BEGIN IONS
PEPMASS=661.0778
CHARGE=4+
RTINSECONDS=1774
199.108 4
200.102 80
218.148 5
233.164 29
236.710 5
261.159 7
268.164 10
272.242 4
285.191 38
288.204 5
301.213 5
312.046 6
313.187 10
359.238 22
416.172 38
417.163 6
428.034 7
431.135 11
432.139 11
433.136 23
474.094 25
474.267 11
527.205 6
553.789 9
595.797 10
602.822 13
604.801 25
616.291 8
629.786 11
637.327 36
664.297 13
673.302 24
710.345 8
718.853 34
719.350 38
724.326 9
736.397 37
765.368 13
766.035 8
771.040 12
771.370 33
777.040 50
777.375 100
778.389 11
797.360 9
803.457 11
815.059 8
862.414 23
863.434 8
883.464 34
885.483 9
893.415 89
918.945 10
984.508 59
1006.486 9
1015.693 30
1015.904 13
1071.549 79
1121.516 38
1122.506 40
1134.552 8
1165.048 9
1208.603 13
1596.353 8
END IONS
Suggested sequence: AGALPTEFRFDPMHSTFVYDAIR
ID confidence: confident, 99%
Modified residues: none; Intensity explained: 53%; Backbone bonds with an ion: 12 of 22; Species: Caulobacter vibrioides; Neutral mass: 2640.282 Da
Annotation: b14-17^2 at 777.375, b3 at 200.102, y9 at 1071.549, y8 at 984.508, y19^3 at 777.040, a4 at 285.191, y12^2+i at 719.350, y6 at 736.397, y5 at 637.327, y12^2 at 718.853, y7 at 883.464, y10^2 at 604.801, y3 at 359.238, y10 at 1208.603, PTEFRF internal at 778.389, y4 at 474.267, y15-18^2 at 918.945, y10-18^2 at 595.797, b4 at 313.187, y19^2 at 1165.048, y12-17^2 at 710.345, y2 at 288.204, PT internal at 199.108

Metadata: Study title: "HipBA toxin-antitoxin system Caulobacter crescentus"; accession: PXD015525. Taxon: Caulobacter vibrioides NA1000. The sample: strain: NA1000; material: cells; genotype: wild type; time: exponential phase; medium: PYE; extract: SCX fraction, IMAC phosphopeptide enrichment. Protease used: trypsin. Which instrument and fragmentation? Q Exactive and HCD.